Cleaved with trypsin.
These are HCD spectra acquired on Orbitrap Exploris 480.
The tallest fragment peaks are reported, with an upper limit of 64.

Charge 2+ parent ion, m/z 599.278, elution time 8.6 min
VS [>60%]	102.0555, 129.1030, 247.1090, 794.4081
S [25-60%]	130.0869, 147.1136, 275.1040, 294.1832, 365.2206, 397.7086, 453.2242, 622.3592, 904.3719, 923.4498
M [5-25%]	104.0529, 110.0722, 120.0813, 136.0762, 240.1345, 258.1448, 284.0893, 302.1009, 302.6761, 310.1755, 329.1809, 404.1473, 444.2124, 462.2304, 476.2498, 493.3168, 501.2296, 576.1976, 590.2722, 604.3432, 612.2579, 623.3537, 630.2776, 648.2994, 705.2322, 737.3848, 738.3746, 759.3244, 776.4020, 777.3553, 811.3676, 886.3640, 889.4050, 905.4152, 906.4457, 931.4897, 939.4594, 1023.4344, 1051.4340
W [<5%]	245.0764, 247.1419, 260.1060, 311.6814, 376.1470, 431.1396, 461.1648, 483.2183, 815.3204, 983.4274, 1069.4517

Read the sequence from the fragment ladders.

The neutral mass is 1196.541 Da for the 2+ precursor at m/z 599.278.

Reading from the C-terminal end, the y series starts at water plus a proton (19.018):
y1 147.1136: +128.0958 = K
y2 294.1832: +147.0696 = F
y3 365.2206: +71.0374 = A
y4 493.3168: +128.0962 = K
y5 622.3592: +129.0424 = E
y6 737.3848: +115.0256 = D
y7 794.4081: +57.0233 = G
y8 923.4498: +129.0417 = E
Interval from the last y ion to the full peptide (MH+): 274.10 = maybe H + H

b series, read from the N-terminus, beginning at a proton (1.007):
b? 275.1040: +274.0967 = residues left unassigned
b? 404.1473: +129.0433 = E
b? 461.1648: +57.0175 = G
b? 576.1976: +115.0328 = D
b? 705.2322: +129.0346 = E
b? 904.3719: +199.1397 = possibly A + K (order not shown)
b? 1051.4340: +147.0621 = F
From the final b ion to the whole peptide (MH+ minus water): 128.10 = K

Reading, N- to C-terminus: {274.0967}EGDEKAFK (unresolved stretches are given as masses).

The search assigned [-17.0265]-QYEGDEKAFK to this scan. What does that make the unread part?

274.0967 Da is [-17.0265]-QY, whose residues add up to 274.095.
Total: 1196.535 Da calculated, 1196.541 Da from the precursor.

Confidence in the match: confident, 99%
Peak assignments: imm E at 102.0555; imm F at 120.0813; y1-H2O at 129.1030; y1-NH3 at 130.0869; imm Y at 136.0762; y1 at 147.1136; int(EK-H2O) at 240.1345; int(DE) at 245.0764; a2 at 247.1090; int(EK) at 258.1448; b2 at 275.1040; int(EGD-H2O) at 284.0893; y2 at 294.1832; int(EGD) at 302.1009; y5-H2O 2+ at 302.6761; y5 2+ at 311.6814; int(EKA) at 329.1809; y3 at 365.2206; a3 at 376.1470; y7 2+ at 397.7086; b3 at 404.1473; int(EGDE) at 431.1396; int(DEKA) at 444.2124; y8-H2O 2+ at 453.2242; b4 at 461.1648; y8 2+ at 462.2304; int(EKAF) at 476.2498; y4 at 493.3168; b5 at 576.1976; precursor-H2O 2+ at 590.2722; y5-H2O at 604.3432; y5 at 622.3592; b6 at 705.2322; y6 at 737.3848; y7-H2O at 776.4020; y7 at 794.4081; b7-H2O at 815.3204; b8-H2O at 886.3640; b8 at 904.3719; y8 at 923.4498; b9 at 1051.4340